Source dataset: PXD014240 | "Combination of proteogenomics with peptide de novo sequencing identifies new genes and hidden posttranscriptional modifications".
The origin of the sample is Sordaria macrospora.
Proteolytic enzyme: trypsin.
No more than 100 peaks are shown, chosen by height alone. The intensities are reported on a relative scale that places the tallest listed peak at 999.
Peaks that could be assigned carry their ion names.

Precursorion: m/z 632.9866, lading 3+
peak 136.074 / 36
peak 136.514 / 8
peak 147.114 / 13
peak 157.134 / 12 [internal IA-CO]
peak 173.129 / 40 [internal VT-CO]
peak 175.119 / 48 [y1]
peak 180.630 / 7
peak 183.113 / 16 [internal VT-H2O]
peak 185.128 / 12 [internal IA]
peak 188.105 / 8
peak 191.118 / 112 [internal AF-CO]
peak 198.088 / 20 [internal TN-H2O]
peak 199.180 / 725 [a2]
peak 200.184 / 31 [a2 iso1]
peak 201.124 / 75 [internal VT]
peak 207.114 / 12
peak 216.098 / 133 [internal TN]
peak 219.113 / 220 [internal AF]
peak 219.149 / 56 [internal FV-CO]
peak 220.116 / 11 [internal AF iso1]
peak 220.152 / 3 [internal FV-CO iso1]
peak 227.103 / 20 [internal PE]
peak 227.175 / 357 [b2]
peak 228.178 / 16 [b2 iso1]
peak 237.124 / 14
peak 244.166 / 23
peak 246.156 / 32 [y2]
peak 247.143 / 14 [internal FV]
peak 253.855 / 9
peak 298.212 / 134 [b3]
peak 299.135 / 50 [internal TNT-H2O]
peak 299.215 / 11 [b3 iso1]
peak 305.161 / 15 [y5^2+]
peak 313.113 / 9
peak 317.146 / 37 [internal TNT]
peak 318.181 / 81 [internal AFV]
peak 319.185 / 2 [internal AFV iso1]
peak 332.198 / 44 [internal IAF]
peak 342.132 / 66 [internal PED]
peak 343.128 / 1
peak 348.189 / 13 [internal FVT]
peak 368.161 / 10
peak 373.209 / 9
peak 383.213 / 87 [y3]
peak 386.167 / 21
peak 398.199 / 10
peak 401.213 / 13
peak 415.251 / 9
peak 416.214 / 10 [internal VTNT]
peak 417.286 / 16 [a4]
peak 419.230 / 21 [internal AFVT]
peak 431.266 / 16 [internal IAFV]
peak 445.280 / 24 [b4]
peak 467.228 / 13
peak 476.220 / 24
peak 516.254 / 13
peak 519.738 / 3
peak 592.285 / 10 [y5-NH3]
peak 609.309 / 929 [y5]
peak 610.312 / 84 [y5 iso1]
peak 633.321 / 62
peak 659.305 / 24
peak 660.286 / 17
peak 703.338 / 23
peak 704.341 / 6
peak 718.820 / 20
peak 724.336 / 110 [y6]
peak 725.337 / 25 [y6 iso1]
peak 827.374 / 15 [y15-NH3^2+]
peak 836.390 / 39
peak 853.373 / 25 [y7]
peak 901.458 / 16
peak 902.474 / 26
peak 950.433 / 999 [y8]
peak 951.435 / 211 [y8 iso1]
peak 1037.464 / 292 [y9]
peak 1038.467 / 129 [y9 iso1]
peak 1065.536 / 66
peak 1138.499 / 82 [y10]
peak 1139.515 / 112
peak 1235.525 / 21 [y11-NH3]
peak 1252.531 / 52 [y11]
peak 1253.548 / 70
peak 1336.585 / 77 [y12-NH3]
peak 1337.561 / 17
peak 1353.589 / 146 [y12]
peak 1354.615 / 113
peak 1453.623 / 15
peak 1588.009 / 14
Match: LIAFVTNTSPEDPEHAR (99%)
Error: +0.1 ppm
Intensity explained: 86%
Backbone bonds with an ion: 14 of 16
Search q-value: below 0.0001
Measured neutral mass: 1895.938 Da
Stretches of unproven order: P13-E14